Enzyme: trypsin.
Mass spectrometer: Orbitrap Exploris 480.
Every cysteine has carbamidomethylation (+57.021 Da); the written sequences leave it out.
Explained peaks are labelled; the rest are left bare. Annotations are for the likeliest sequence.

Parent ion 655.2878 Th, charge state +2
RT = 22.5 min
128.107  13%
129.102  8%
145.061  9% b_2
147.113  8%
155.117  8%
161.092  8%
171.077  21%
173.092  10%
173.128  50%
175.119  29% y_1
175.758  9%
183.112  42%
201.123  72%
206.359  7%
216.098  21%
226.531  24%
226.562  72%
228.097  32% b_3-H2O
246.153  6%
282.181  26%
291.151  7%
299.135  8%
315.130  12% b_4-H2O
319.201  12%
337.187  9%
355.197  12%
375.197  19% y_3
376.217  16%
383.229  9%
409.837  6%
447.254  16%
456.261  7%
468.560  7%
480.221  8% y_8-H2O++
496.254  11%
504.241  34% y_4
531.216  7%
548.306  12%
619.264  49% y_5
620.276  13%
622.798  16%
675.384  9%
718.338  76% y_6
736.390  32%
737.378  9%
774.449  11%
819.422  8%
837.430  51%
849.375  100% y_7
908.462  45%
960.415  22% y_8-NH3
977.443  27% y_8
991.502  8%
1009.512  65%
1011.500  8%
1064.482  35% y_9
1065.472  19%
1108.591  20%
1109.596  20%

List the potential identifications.
GSTSQMVDEAER [very high]

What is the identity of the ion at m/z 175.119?
For m/z 175.119, the assignment is y_1: the last residue (R), charge 1+.

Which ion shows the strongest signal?
The peak at m/z 849.375 is the ion y_7, which here means the last 7 residues (MVDEAER), charge 1+.

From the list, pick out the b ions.
b2.